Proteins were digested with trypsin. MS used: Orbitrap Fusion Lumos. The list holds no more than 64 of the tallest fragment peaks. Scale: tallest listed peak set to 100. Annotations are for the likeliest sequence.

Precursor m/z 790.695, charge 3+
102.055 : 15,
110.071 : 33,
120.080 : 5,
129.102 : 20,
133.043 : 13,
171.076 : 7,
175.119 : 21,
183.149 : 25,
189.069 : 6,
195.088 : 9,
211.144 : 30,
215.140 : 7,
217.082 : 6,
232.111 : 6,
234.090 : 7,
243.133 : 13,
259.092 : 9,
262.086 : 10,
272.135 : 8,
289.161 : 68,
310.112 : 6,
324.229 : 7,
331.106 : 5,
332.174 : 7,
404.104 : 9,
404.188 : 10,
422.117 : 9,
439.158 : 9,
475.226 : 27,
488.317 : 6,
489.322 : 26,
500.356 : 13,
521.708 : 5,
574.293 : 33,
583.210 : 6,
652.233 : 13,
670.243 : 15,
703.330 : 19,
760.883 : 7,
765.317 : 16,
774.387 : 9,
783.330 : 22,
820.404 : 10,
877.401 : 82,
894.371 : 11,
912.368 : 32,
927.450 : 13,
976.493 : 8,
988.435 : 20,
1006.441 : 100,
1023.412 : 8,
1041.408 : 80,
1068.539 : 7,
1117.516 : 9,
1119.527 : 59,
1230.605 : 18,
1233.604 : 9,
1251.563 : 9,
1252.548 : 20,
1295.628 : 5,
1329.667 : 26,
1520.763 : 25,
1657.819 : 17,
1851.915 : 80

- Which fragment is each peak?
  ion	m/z
y1 +R	175.119
y2 +N	289.161
y3 +D	404.188
y4 +A	475.226
y5 +V	574.293
y6 +E	703.330
y8 +SS	877.401
y9 +E	1006.441
y10 +I	1119.527
y12 +PL	1329.667
b2 +GH	195.088
b3 +D	310.112
b4 +E	439.158
b6 +GS	583.210
b7 +S	670.243
b8 +L	783.330
b9 +E	912.368
b10 +E	1041.408
y2-NH3	272.135
y9-H2O	988.435
b7-H2O	652.233
b8-H2O	765.317
int. PL-CO	183.149
int. PL	211.144
int. LE-CO	215.140
int. ES	217.082
int. LE	243.133
int. EE	259.092
int. PLI	324.229
imm E	102.055
imm H	110.071

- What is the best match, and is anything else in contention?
  1. GHDEGSSLEEPLIESSEVADNR, probability 99%

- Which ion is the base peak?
  What appears at m/z 1006.441 is y9, namely the last 9 residues (ESSEVADNR), charge 1+.

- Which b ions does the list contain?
  b2, b3, b4, b6, b7, b8, b9 and b10.